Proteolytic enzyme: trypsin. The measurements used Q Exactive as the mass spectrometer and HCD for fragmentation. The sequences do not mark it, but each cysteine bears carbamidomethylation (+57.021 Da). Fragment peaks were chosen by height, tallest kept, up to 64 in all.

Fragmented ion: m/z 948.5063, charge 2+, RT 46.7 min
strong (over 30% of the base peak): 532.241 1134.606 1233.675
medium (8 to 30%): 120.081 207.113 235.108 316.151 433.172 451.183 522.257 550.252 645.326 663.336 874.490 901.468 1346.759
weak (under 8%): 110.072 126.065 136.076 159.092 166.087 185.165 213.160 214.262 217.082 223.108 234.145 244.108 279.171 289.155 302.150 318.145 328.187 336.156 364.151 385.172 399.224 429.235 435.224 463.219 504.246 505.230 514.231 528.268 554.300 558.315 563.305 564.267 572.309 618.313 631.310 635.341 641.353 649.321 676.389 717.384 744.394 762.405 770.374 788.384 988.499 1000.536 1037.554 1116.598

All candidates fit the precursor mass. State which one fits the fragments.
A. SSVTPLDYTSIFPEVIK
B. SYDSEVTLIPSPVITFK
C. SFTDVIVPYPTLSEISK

The answer is SFTDVIVPYPTLSEISK, option C.

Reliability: 99%
Marked peaks: y(2) at 234.145; y(5) at 563.305; y(6) at 676.389; y(8) at 874.490; y(9) at 1037.554; y(10) at 1134.606; y(11) at 1233.675; y(12) at 1346.759; b(2) at 235.108; b(3) at 336.156; b(4) at 451.183; b(5) at 550.252; b(6) at 663.336; b(7) at 762.405; y(8)-NH3²⁺ at 429.235; y(10)-H2O at 1116.598; b(3)-H2O at 318.145; b(4)-H2O at 433.172; b(5)-H2O at 532.241; b(6)-H2O at 645.326; b(7)-H2O at 744.394; a(2) at 207.113; a(5) at 522.257; a(6) at 635.341; int VI-CO at 185.165; int VI at 213.160; int TD at 217.082; int TDV at 316.151; int DVI at 328.187; int FTD at 364.151; int PTLS at 399.224; int FTDV at 463.219; int PTLSE at 528.268; int PYPTL at 572.309; int PTLSEI at 641.353; imm(F) at 120.081; imm(Y) at 136.076